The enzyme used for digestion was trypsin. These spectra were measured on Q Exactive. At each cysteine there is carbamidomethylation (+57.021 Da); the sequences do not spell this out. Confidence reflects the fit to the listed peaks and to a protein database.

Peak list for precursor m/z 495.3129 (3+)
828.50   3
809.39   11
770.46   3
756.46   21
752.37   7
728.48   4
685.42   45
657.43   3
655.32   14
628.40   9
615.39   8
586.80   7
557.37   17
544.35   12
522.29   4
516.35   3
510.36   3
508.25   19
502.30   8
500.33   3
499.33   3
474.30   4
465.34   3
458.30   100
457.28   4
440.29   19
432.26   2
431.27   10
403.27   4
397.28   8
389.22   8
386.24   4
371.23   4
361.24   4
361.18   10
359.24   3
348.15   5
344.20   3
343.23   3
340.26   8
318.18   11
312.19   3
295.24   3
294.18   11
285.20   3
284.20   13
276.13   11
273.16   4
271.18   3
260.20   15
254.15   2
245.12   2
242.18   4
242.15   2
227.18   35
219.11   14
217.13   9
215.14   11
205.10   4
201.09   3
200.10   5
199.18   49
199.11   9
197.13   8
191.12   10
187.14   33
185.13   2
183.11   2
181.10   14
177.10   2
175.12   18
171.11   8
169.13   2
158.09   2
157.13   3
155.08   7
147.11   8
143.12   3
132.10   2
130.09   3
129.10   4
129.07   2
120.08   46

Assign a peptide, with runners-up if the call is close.
LLLIGFAAGAVPTLK [99%]

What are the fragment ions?
458.30 -> y(4); 199.18 -> a(2); 120.08 -> immonium F; 685.42 -> y(7); 227.18 -> b(2); 187.14 -> int. TL-CO; 756.46 -> y(8); 440.29 -> y(4)-H2O; 557.37 -> y(5); 260.20 -> y(2); 219.11 -> int. FA; 181.10 -> int. PT-H2O; 284.20 -> int. LIG; 276.13 -> int. GFA; 215.14 -> int. TL; 318.18 -> int. IGF; 294.18 -> int. PTL-H2O; 431.27 -> int. LIGF; 191.12 -> int. FA-CO; 199.11 -> int. PT; 628.40 -> y(6); 389.22 -> int. IGFA; 340.26 -> b(3); 197.13 -> int. VP; 171.11 -> int. IG; 397.28 -> int. LLIG; 147.11 -> y(1); 200.10 -> int. AAG; 728.48 -> b(7); 242.18 -> y(2)-H2O; 205.10 -> int. GF; 361.24 -> y(3); 129.10 -> y(1)-H2O; 143.12 -> int. IG-CO; 510.36 -> b(5); 657.43 -> b(6); 312.19 -> int. PTL; 285.20 -> int. LIG isotope; 130.09 -> y(1)-NH3; 343.23 -> y(3)-H2O; 432.26 -> int. LIGF isotope; 177.10 -> int. GF-CO; 129.07 -> int. AG; 169.13 -> int. VP-CO

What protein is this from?
Quinone oxidoreductase (CAB90_00170, A0A2I7W2M5), residues 233 to 247 (not unique: other genes encoding it, 2).

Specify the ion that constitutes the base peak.
m/z 458.30 is labelled y(4), which refers to the last 4 residues (PTLK), charge 1+.